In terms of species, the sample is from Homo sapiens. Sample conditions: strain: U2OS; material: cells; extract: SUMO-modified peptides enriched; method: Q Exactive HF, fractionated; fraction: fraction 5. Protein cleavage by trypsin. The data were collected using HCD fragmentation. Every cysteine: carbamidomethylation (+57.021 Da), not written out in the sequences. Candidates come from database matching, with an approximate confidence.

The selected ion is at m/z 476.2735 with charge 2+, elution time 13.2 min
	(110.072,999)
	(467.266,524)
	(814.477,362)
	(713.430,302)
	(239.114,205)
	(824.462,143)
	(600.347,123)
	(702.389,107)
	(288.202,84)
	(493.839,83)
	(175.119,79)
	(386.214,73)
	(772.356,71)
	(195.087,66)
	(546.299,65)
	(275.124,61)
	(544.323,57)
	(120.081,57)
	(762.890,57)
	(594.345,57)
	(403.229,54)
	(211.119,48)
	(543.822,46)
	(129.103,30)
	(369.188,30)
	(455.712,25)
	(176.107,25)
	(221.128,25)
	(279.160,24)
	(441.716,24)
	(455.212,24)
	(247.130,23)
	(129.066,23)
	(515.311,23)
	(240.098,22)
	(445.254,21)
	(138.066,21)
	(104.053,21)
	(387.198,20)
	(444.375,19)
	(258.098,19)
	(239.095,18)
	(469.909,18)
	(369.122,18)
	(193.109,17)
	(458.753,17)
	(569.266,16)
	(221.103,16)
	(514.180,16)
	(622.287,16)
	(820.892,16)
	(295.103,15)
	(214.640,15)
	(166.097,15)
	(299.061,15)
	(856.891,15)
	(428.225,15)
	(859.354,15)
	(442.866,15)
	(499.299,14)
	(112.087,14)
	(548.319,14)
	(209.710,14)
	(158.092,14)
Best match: HTITIPNR, high, 99%
Mods: none | Chemical formula: C41H70N14O12 | Share of listed intensity explained: 63% | Bond coverage: 6 of 7 | Organism: Homo sapiens | Measured neutral mass: 950.532 Da | Order taken from the database: P6-N7
Matched peaks:
	(110.072,999) "immonium H"
	(467.266,524) "p-H2O++"
	(814.477,362) "y7+"
	(713.430,302) "y6+"
	(239.114,205) "b2+"
	(824.462,143) "?"
	(600.347,123) "y5+"
	(702.389,107) "?"
	(288.202,84) "?"
	(493.839,83) "?"
	(175.119,79) "y1+"
	(386.214,73) "y3+"
	(772.356,71) "?"
	(195.087,66) "?"
	(546.299,65) "?"
	(275.124,61) "?"
	(544.323,57) "?"
	(120.081,57) "?"
	(762.890,57) "?"
	(594.345,57) "?"
	(403.229,54) "?"
	(211.119,48) "a2+"
	(543.822,46) "?"
	(129.103,30) "?"
	(369.188,30) "y3-NH3+"
	(455.712,25) "?"
	(176.107,25) "?"
	(221.128,25) "?"
	(279.160,24) "?"
	(441.716,24) "?"
	(455.212,24) "?"
	(247.130,23) "?"
	(129.066,23) "?"
	(515.311,23) "?"
	(240.098,22) "?"
	(445.254,21) "?"
	(138.066,21) "?"
	(104.053,21) "?"
	(387.198,20) "?"
	(444.375,19) "?"
	(258.098,19) "?"
	(239.095,18) "?"
	(469.909,18) "?"
	(369.122,18) "?"
	(193.109,17) "?"
	(458.753,17) "?"
	(569.266,16) "?"
	(221.103,16) "b2-H2O+"
	(514.180,16) "?"
	(622.287,16) "?"
	(820.892,16) "?"
	(295.103,15) "?"
	(214.640,15) "?"
	(166.097,15) "?"
	(299.061,15) "?"
	(856.891,15) "?"
	(428.225,15) "?"
	(859.354,15) "?"
	(442.866,15) "?"
	(499.299,14) "y4+"
	(112.087,14) "immonium R-NH3"
	(548.319,14) "b5-H2O+"
	(209.710,14) "?"
	(158.092,14) "y1-NH3+"